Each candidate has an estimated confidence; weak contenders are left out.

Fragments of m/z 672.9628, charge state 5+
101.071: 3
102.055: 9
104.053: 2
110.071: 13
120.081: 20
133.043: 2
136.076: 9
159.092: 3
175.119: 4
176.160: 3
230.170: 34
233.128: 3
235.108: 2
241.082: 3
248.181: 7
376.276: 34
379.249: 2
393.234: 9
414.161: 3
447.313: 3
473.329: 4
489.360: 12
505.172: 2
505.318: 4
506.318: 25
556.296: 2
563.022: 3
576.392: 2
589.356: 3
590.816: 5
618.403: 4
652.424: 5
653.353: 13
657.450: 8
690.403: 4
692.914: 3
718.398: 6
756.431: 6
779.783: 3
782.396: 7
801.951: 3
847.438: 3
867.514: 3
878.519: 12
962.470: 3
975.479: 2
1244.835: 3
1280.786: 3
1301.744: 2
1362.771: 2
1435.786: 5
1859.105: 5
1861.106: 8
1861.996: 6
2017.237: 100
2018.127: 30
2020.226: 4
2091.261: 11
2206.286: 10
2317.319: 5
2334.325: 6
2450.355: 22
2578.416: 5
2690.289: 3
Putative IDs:
1) (tmt)-YLM(ox)EEDEDAYK(tmt)K(tmt)QFSQYIK(tmt): 99%
Formula: C142[13C]16H242N28[15N]4O45S
Theoretical neutral mass: 3359.7771 Da
Cleavages seen: 12 of 18
Protein: Large ribosomal subunit protein uL18 (RPL5, P46777)
Residues: 210-228
Protein's organism: Homo sapiens
Measured neutral mass: 3359.778 Da
Order not shown by the fragments: D6-E7, Y10-F14, S15-Q16
Matched peaks: 101.07 [immonium Q], 102.06 [immonium E], 104.05 [immonium M], 120.08 [immonium F], 136.08 [immonium Y], 230.17 [tag ion], 376.28 [y(1)], 393.23 [b(1)], 489.36 [y(2)], 506.32 [b(2)], 589.36 [b(3)-CH4SO], 652.42 [y(3)], 653.35 [b(3)], 718.40 [b(4)-CH4SO], 782.40 [b(4)], 847.44 [b(5)-CH4SO], 867.51 [y(5)], 962.47 [b(6)-CH4SO], 2020.23 [y(10)], 2091.26 [y(11)], 2206.29 [y(12)], 2317.32 [y(13)-H2O], 2450.36 [y(14)]

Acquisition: The sample material stems from Homo sapiens. The sample: material: esophageal biopsy; multiplexed: Barrett's esophagus, paired adjacent normal and non-Barrett's control biopsies. Enzyme used for proteolysis: trypsin. The instrument in this experiment was Q Exactive HF-X. These are deconvoluted peaks, so an ion of higher charge, the precursor included, can appear at its 1+ m/z.